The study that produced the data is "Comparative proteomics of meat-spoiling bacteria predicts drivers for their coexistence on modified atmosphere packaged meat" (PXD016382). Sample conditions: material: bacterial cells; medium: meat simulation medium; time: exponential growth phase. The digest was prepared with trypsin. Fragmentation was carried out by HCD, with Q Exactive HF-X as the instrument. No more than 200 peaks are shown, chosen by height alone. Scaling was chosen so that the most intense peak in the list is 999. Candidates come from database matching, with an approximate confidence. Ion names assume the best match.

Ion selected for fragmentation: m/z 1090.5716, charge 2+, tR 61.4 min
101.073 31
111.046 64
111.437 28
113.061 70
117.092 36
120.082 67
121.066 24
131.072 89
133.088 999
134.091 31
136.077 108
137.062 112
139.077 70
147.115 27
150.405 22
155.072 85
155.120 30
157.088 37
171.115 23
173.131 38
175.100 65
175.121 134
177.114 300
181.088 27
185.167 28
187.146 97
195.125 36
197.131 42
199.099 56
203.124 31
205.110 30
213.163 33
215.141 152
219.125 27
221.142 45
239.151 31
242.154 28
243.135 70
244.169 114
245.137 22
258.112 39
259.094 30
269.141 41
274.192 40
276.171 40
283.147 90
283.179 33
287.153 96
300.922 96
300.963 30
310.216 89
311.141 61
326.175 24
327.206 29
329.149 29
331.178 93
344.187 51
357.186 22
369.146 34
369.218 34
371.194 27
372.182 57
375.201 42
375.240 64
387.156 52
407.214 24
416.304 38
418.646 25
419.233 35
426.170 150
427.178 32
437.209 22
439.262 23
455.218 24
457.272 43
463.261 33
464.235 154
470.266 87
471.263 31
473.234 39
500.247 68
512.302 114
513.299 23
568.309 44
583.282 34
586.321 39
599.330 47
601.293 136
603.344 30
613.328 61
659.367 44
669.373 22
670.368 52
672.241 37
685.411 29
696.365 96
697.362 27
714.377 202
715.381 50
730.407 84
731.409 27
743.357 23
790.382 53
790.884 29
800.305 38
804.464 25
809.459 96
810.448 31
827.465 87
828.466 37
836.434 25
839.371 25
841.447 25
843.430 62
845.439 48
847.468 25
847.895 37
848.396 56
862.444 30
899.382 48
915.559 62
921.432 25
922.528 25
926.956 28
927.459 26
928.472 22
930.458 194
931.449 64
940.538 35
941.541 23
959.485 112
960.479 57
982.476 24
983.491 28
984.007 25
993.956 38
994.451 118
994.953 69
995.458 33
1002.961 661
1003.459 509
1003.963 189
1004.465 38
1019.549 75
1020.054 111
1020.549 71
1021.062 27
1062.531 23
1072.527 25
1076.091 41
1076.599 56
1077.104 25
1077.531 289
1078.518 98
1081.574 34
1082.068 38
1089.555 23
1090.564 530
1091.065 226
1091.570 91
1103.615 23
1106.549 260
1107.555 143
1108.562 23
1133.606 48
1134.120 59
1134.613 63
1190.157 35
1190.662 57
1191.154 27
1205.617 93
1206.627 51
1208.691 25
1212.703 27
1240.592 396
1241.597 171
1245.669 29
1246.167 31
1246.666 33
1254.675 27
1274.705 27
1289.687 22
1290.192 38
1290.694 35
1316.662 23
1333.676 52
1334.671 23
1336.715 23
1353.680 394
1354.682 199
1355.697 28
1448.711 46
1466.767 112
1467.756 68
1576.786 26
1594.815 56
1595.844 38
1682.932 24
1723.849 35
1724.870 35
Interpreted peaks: 1090.564 -> precursor++, 1240.592 -> y10, 1353.680 -> y11, 1077.531 -> y9, 1091.065 -> precursor++ 13C, 714.377 -> b6, 1354.682 -> y11 13C, 930.458 -> y8, 1241.597 -> y10 13C, 464.235 -> y4, 215.141 -> b2, 601.293 -> y5, 175.121 -> y1, 1466.767 -> b12, 136.077 -> Imm-Y, 187.146 -> a2, 696.365 -> b6-H2O, 809.459 -> b7-H2O, 1091.570 -> precursor++ 13C2, 310.216 -> b3-H2O, 827.465 -> b7, 120.082 -> Imm-F, 843.430 -> y7, 372.182 -> internal IEE, 1594.815 -> y13, 387.156 -> internal EEQ, 344.187 -> internal TIE, 715.381 -> b6 13C, 568.309 -> b5-H2O, 457.272 -> b4, 197.131 -> b2-H2O, 276.171 -> y2, 586.321 -> b5, 473.234 -> internal TIEE, 1082.068 -> precursor-H2O++ 13C, 828.466 -> b7 13C, 940.538 -> b8, 1723.849 -> y14, 369.146 -> internal EEQ-H2O, 1081.574 -> precursor-H2O++, 583.282 -> y5-H2O, 101.073 -> Imm-Q, 862.444 -> y14++, 983.491 -> y16++, 926.956 -> y15++, 1355.697 -> y11 13C2, 371.194 -> internal EQI, 927.459 -> y15++ 13C, 922.528 -> b8-H2O, 326.175 -> internal TIE-H2O, 407.214 -> y3, 1103.615 -> b9, 439.262 -> b4-H2O, 941.541 -> b8 13C
Top candidate: LTIEEQILYFSELHGMTR
P(correct): 99%
Modifications: none; Precursor error: +13.9 ppm; Bonds covered: 16 of 17; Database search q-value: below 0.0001; Precursor neutral mass: 2179.129 Da